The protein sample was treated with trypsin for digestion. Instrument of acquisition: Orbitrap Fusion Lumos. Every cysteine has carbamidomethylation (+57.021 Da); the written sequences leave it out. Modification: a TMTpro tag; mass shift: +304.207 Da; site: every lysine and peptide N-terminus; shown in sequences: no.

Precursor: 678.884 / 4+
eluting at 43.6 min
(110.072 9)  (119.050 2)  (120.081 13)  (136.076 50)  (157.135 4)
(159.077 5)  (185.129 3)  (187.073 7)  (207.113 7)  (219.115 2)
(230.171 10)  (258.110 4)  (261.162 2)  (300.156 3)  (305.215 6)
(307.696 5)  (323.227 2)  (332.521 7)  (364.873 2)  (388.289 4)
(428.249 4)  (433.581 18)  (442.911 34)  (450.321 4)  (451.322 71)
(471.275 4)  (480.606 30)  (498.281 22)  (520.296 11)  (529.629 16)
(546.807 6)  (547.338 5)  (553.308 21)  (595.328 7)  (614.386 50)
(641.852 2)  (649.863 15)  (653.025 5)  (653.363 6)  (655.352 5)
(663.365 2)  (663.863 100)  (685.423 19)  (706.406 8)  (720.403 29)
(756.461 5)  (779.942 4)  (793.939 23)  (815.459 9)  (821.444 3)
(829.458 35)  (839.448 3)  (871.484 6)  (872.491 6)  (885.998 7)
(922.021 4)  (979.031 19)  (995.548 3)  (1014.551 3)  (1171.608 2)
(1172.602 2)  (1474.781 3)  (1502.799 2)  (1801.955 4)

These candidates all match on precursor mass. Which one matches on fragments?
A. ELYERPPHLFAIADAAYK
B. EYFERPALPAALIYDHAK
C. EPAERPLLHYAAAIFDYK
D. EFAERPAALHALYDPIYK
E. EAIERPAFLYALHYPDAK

Candidate A.

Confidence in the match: 99%
Ions assigned:
  451.32 y1
  614.39 y2
  307.70 y2^2
  685.42 y3
  756.46 y4
  871.48 y5
  547.34 b2
  839.45 b4
  995.55 b5
  498.28 b5^2
  546.81 b6^2
  595.33 b7^2
  663.86 b8^2
  442.91 b8^3
  720.40 b9^2
  480.61 b9^3
  793.94 b10^2
  529.63 b10^3
  829.46 b11^2
  553.31 b11^3
  886.00 b12^2
  979.03 b14^2
  653.03 b14^3
  1014.55 b15^2
  821.44 b4-H2O
  655.35 b8-NH3^2
  157.14 AI-CO internal
  159.08 AD-CO internal
  185.13 AI internal
  187.07 AD internal
  219.12 FA internal
  258.11 ADA internal
  261.16 LF internal
  300.16 IAD internal
  663.37 PPHLFA internal
  110.07 immonium H
  120.08 immonium F
  136.08 immonium Y
  305.22 tag ion
  653.36 b14^3+i
  872.49 y5+i